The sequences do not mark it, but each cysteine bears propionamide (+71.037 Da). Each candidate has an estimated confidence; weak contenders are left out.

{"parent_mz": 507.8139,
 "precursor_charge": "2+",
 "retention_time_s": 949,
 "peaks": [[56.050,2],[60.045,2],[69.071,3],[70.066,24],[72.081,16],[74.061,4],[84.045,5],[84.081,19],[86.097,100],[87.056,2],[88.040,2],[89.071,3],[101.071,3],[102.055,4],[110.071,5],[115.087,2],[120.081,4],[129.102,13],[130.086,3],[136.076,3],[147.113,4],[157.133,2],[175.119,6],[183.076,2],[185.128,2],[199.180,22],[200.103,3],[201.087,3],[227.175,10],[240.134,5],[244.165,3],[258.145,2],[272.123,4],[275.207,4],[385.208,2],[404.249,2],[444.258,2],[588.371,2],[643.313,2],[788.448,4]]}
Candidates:
* LVRELEKK (30%)
* LILRDKEK (20%)
* LIDRLEKK (10%)
The fragments do not clearly separate these candidates.
Annotation, taking the likeliest candidate:
* 72.081 = Imm-V
* 84.045 = Imm-E-H2O
* 84.081 = Imm-K-NH3
* 86.097 = Imm-L/I
* 102.055 = Imm-E
* 129.102 = y_1-H2O
* 130.086 = y_1-NH3
* 147.113 = y_1
* 240.134 = internal EK-H2O
* 258.145 = internal EK
* 275.207 = y_2
* 404.249 = y_3

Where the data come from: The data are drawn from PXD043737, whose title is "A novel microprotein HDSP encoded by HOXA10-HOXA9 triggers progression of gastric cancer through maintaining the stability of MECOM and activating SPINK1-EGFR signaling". The sample originates from Homo sapiens. Digestion enzyme: trypsin. The mass spectrometer used was Q Exactive HF, with HCD as the fragmentation method.